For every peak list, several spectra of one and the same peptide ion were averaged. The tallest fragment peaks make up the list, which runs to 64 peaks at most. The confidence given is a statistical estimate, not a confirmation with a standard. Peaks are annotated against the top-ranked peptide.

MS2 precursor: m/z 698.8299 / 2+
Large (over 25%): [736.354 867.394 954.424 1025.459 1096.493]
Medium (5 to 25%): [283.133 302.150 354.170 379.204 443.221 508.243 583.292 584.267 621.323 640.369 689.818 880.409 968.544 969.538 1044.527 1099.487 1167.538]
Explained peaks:
ion	m/z
b4-H2O+	283.133
b5-H2O+	354.170
y3+	379.204
b6+	443.221
y4+	508.243
y11++	584.267
y5+	621.323
p-H2O++	689.818
y6+	736.354
y7+	867.394
y8+	954.424
y9+	1025.459
y10+	1096.493
y11+	1167.538
Best candidate: ASAAAASMDLEGFR
P(correct): 0.99
Monoisotopic mass: 1395.6453 Da
Order not fixed by the main ion series: A1-A3, G12-R14

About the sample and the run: Sampled organism(s): Zea mays. The peptide ions were fragmented by CID.